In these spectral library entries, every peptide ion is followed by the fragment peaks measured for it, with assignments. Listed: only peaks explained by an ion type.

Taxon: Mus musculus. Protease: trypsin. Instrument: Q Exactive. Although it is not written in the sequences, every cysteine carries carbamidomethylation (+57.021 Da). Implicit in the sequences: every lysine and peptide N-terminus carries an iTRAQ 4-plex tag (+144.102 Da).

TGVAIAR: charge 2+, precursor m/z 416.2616
112.087/0.079 <immonium R-NH3>
145.108/0.254 <whole tag>
157.108/0.043 <y1-H2O>
157.134/0.060 <internal-AI-CO>
158.092/0.230 <y1-NH3>
175.119/1.000 <y1>
185.129/0.089 <internal-AI>
218.161/0.203 <a1>
228.134/0.130 <internal-GVA>
229.129/0.180 <y2-NH3>
246.156/0.173 <b1>
303.177/0.071 <b2>
342.214/0.063 <y3-NH3>
359.240/0.039 <y3>
374.251/0.139 <a3>
402.247/0.246 <b3>
412.269/0.035 <y4-H2O>
413.250/0.034 <y4-NH3>
430.277/0.209 <y4>
445.290/0.039 <a4>
473.284/0.442 <b4>
529.346/0.070 <y5>
586.367/0.478 <b5>
How sure: secure, 98%

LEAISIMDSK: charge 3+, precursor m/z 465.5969
102.055/0.044 <immonium E>
104.053/0.159 <immonium M>
145.108/0.213 <whole tag>
230.198/0.052 <a1>
258.193/0.108 <b1>
291.215/1.000 <y1>
359.241/0.217 <a2>
360.238/0.041 <y2-H2O>
378.247/0.646 <y2>
387.236/0.163 <b2>
430.278/0.055 <a3>
458.273/0.516 <b3>
475.264/0.053 <y3-H2O>
493.274/0.316 <y3>
543.364/0.057 <a4>
571.358/0.175 <b4>
624.315/0.179 <y4>
640.379/0.495 <b5-H2O>
658.391/0.130 <b5>
How sure: secure, 99%